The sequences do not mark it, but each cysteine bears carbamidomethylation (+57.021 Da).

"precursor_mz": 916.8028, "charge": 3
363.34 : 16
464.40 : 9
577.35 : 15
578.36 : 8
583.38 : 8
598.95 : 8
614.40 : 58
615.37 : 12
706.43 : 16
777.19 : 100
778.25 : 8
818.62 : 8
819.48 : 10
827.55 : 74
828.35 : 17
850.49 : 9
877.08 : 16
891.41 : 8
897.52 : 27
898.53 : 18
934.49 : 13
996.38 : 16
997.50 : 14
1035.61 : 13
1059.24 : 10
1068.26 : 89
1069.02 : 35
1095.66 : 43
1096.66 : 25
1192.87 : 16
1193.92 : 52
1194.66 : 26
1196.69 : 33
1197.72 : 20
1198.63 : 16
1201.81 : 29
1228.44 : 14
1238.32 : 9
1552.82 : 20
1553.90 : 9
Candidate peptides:
1) FQAPAVPSVVVTPGAEYTDIELTGMR (confident)
Precursor mass error: +0.9 ppm | Bond coverage: 14 of 25
Fragment assignments: y3 (363.34); y4 (464.40); y5 (577.35); b12(2+) (598.95); b6 (614.40); b6 isotope (615.37); y6 (706.43); y14(2+) (777.19); y15-H2O(2+) (818.62); y7 (819.48); y15(2+) (827.55); y16(2+) (877.08); b9 (897.52); b9 isotope (898.53); y8 (934.49); y9 (1035.61); y20-H2O(2+) (1059.24); y20(2+) (1068.26); b11 (1095.66); b11 isotope (1096.66); b23(2+) (1193.92); b12 (1196.69); b12 isotope (1197.72); y10 (1198.63); y23(2+) (1201.81); y14 (1552.82); y14 isotope (1553.90)

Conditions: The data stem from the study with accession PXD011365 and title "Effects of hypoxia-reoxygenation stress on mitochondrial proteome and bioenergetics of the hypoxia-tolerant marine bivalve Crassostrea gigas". Taxon: Magallana gigas. Sample details: material: gill mitochondria; extract: phosphoprotein-enriched mitochondrial proteins. The peptides result from digestion with trypsin. Fragment m/z values are accurate only to about 0.5.